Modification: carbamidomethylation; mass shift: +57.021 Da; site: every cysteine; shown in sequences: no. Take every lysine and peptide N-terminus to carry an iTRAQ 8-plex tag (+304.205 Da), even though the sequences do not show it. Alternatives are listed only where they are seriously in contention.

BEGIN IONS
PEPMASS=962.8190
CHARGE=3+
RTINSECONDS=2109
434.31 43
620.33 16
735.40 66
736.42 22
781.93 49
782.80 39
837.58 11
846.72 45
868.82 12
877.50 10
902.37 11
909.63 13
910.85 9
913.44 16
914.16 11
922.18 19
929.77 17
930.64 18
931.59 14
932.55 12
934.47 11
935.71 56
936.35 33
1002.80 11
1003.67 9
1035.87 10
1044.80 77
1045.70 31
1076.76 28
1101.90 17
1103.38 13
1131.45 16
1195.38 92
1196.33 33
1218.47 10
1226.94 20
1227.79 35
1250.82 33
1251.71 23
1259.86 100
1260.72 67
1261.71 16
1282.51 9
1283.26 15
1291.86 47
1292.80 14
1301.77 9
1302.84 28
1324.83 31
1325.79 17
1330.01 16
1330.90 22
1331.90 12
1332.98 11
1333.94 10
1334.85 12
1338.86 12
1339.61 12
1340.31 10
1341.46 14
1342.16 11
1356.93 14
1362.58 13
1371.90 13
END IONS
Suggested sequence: EGEDM(ox)IAEEHFGSEKIRER
Posterior probability: 0.99
Chemical formula: C108[13C]14H196N34[15N]2O42S; Monoisotopic mass: 2885.4439 Da; Share of listed intensity explained: 30%; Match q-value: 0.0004; Order not shown by the fragments: G2-E3, M5-E8, H10-E18
Peak labels: y10(2+) (781.93), y11(2+) (846.72), y15(2+) (1076.76), b1 (434.31), b3 (620.33), b4 (735.40), b8 (1195.38), b9 (1324.83), b18(2+) (1356.93), b17-H2O(2+) (1283.26), b4 isotope (736.42), b8 isotope (1196.33), b9 isotope (1325.79)

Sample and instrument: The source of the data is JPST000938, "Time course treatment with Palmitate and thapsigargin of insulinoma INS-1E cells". The analysed material came from Rattus rattus. Recorded for this sample: material: INS-1E insulinoma cells; strain: INS-1E. Proteolysis was carried out with trypsin. Which instrument and fragmentation? LTQ Orbitrap Velos and CID. Fragments were measured at unit resolution, so match them within 0.5 m/z.